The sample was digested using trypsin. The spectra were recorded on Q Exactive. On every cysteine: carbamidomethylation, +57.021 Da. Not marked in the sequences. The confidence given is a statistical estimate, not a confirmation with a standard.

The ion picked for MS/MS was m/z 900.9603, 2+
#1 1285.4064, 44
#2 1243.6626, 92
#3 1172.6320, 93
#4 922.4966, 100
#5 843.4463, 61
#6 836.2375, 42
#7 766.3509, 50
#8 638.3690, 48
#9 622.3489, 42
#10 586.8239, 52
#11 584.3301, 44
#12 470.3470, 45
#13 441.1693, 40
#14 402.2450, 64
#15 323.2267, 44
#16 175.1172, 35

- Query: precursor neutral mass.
  1799.906 Da, calculated as (m/z − 1.00728) × 2.

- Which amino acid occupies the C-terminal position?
  Arginine (R).

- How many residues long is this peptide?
  Peptide length = 17 residues.

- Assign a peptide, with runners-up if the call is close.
  1. DGGQTVAHLHFHVLGGR [99%]

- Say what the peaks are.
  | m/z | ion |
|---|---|
| 175.1172 | y1 |
| 402.2450 | y4 |
| 441.1693 | b5-H2O |
| 586.8239 | y10 2+ |
| 622.3489 | y11 2+ |
| 638.3690 | y6 |
| 766.3509 | b8 |
| 843.4463 | y16 2+ |
| 922.4966 | y8 |
| 1172.6320 | y10 |
| 1243.6626 | y11 |

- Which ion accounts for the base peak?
  That peak, m/z 922.4966, is y8: the last 8 residues (HFHVLGGR), charge 1+.

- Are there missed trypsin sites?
  None were missed.